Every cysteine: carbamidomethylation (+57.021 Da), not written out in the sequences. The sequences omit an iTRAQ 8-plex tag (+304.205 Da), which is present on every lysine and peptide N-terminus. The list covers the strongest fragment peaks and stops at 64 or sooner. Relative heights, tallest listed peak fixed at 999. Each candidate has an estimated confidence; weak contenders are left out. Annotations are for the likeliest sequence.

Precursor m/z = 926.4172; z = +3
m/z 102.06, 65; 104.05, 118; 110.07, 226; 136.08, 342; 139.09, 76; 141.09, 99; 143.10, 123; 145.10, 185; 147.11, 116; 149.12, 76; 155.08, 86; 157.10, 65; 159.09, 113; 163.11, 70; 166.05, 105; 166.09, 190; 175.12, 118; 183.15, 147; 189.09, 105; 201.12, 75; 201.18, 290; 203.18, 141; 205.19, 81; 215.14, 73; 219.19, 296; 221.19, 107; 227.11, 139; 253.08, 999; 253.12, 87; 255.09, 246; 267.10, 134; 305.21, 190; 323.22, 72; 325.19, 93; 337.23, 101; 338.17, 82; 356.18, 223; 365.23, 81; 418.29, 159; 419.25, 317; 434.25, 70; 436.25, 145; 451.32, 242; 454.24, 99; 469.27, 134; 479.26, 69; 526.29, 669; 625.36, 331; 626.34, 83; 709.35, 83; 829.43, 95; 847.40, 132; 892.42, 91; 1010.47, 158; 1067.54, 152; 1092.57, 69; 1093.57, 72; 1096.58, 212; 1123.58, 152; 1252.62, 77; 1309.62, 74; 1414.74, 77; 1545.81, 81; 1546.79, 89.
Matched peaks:
136.08 immonium Y
419.25 b1
1010.47 b6
1123.58 b7
267.10 y2
847.40 b5
104.05 immonium M
166.05 y1
892.42 y8
1252.62 b8
1309.62 b9
102.06 immonium E
Possible sequences:
1. NPTDDYLEGMMNEAPGPINFTM(+15.99): very likely
2. NPTDDYLEGMMNEAP(+15.99)GPINFTM: long shot
Monoisotopic mass: 2776.2337 Da
Bonds covered: 9 of 21
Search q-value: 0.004
Protein's organism: Penaeus vannamei
Termini: one end was not made by the enzyme

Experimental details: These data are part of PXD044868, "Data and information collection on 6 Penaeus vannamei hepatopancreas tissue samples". The biological material was derived from Penaeus vannamei. The digestion used trypsin. Note that the instrument was Q Exactive HF.